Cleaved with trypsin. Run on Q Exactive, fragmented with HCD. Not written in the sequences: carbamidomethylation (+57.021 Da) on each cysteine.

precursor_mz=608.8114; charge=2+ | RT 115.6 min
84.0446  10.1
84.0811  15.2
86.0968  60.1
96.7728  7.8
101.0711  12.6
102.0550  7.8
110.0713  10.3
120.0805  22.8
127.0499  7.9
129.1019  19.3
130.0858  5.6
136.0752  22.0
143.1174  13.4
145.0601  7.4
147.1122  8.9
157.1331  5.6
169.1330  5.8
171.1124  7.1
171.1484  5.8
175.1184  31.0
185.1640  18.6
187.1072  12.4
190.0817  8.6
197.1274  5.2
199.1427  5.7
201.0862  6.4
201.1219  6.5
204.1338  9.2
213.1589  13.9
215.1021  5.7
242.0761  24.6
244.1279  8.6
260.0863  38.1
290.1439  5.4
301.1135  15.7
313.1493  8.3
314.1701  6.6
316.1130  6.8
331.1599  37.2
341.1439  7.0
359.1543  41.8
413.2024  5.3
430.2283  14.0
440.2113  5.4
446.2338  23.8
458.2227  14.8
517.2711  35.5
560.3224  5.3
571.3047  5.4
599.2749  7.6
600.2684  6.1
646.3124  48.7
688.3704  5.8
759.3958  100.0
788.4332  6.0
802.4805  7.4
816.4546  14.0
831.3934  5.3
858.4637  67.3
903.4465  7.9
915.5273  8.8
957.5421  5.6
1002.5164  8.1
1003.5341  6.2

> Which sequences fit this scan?
GSDVVLEAGVDR, probability 0.99

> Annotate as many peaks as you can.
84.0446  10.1 immonium E-H2O
84.0811  15.2 unknown
86.0968  60.1 immonium L/I
96.7728  7.8 unknown
101.0711  12.6 unknown
102.0550  7.8 immonium E
110.0713  10.3 unknown
120.0805  22.8 unknown
127.0499  7.9 b2-H2O
129.1019  19.3 unknown
130.0858  5.6 unknown
136.0752  22.0 unknown
143.1174  13.4 unknown
145.0601  7.4 b2
147.1122  8.9 unknown
157.1331  5.6 unknown
169.1330  5.8 unknown
171.1124  7.1 unknown
171.1484  5.8 VV-CO internal
175.1184  31.0 y1
185.1640  18.6 VL-CO internal
187.1072  12.4 DV-CO internal
190.0817  8.6 unknown
197.1274  5.2 unknown
199.1427  5.7 VV internal
201.0862  6.4 EA internal
201.1219  6.5 unknown
204.1338  9.2 unknown
213.1589  13.9 VL internal
215.1021  5.7 DV internal
242.0761  24.6 b3-H2O
244.1279  8.6 unknown
260.0863  38.1 b3
290.1439  5.4 y2
301.1135  15.7 unknown
313.1493  8.3 unknown
314.1701  6.6 DVV internal
316.1130  6.8 unknown
331.1599  37.2 a4
341.1439  7.0 b4-H2O
359.1543  41.8 b4
413.2024  5.3 unknown
430.2283  14.0 a5
440.2113  5.4 b5-H2O
446.2338  23.8 y4
458.2227  14.8 b5
517.2711  35.5 y5
560.3224  5.3 unknown
571.3047  5.4 b6
599.2749  7.6 unknown
600.2684  6.1 unknown
646.3124  48.7 y6
688.3704  5.8 unknown
759.3958  100.0 y7
788.4332  6.0 unknown
802.4805  7.4 unknown
816.4546  14.0 unknown
831.3934  5.3 unknown
858.4637  67.3 y8
903.4465  7.9 unknown
915.5273  8.8 unknown
957.5421  5.6 unknown
1002.5164  8.1 unknown
1003.5341  6.2 unknown

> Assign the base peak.
The ion y7 gives the peak at m/z 759.3958; it corresponds to the last 7 residues (LEAGVDR), charge 1+.